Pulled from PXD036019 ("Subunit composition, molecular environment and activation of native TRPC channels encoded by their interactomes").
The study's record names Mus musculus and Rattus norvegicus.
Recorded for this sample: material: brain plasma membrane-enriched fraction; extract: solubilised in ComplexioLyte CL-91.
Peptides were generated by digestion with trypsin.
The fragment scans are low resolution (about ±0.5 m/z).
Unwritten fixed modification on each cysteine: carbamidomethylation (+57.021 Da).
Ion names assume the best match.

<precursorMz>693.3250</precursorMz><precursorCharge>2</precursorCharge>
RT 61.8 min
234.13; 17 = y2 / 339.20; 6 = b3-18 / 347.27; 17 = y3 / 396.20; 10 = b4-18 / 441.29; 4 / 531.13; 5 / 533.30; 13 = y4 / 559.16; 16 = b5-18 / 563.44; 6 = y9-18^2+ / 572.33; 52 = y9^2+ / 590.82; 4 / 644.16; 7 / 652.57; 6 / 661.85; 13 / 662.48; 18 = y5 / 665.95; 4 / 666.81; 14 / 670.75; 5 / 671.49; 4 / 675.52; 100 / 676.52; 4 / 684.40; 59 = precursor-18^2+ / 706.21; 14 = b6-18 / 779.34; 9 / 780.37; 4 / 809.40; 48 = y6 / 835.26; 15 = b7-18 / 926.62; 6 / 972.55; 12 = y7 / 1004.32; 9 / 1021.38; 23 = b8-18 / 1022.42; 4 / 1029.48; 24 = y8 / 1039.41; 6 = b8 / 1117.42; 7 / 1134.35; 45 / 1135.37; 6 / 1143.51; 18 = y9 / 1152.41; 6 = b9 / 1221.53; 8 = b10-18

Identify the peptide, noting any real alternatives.
ELNGYM(+15.99)EWISK (99%)